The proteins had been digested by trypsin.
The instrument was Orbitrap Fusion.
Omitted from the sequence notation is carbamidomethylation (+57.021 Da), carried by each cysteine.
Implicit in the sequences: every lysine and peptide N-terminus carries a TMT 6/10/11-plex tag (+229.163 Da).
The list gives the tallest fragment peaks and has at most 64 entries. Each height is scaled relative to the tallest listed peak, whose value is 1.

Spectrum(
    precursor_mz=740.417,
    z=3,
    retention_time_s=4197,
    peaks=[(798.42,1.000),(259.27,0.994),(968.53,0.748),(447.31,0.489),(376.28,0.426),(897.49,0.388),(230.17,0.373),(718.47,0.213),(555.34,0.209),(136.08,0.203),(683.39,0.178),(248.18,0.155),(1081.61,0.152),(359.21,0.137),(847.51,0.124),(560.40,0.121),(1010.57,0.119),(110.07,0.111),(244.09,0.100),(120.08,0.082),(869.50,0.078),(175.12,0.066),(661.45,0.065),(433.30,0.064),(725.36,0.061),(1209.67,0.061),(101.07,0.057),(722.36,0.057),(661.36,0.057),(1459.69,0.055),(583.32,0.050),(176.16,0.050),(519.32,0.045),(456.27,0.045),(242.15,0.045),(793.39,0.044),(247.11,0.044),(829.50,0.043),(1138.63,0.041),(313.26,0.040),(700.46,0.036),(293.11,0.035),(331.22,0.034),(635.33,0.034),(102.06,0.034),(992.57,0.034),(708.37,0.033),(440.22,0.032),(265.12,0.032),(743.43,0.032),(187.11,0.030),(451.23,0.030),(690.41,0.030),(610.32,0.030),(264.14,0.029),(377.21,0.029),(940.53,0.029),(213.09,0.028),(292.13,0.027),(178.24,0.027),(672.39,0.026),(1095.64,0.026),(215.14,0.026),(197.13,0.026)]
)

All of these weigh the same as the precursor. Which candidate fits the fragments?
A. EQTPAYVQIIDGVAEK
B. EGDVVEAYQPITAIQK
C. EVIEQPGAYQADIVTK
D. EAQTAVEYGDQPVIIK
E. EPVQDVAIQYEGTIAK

Best fit: E
The b and y ions that match come to 2 for A, 2 for B, 2 for C, 2 for D and 17 for E.

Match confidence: very high
Fragment ions:
376.28 → y1
447.31 → y2
560.40 → y3
661.45 → y4
718.47 → y5
847.51 → y6
1010.57 → y7
1138.63 → y8
359.21 → b1
456.27 → b2
555.34 → b3
683.39 → b4
798.42 → b5
897.49 → b6
968.53 → b7
1081.61 → b8
1209.67 → b9
700.46 → y5-H2O
829.50 → y6-H2O
992.57 → y7-H2O
331.22 → a1
869.50 → a6
940.53 → a7
197.13 → int. PV
215.14 → int. TI
242.15 → int. IQ
244.09 → int. QD
264.14 → int. QY-CO
265.12 → int. YE-CO
292.13 → int. QY
293.11 → int. YE
440.22 → int. PVQD
610.32 → int. PVQDVA
101.07 → imm. Q
102.06 → imm. E
136.08 → imm. Y
230.17 → whole tag